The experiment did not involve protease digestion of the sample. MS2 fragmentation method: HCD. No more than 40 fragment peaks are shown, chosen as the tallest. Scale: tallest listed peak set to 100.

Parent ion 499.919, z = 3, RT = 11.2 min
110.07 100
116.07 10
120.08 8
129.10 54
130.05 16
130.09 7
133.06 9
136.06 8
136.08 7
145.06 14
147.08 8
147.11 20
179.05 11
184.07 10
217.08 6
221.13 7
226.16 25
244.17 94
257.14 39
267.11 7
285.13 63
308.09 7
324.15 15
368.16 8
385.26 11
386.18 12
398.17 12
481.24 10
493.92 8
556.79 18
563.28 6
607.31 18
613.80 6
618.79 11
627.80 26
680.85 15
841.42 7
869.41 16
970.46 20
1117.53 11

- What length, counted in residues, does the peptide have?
  It has 13 residues.

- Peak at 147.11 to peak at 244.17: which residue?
  The observed gap, 97.06, agrees with the residue mass of proline (P), 97.05.

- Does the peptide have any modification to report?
  No.

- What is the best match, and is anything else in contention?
  HFTPNSRSPTEPK - 0.99

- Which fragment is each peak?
  110.07 is immonium H, 120.08 is immonium F, 129.10 is y1-H2O+, 130.09 is y1-NH3+, 147.11 is y1+, 226.16 is y2-H2O+, 244.17 is y2+, 257.14 is a2+, 285.13 is b2+, 386.18 is b3+, 493.92 is precursor-H2O+++, 556.79 is y10++, 563.28 is b10++, 607.31 is y11++, 618.79 is b11-H2O++, 627.80 is b11++, 680.85 is y12++

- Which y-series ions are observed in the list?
  y1, y2, y10, y11 and y12.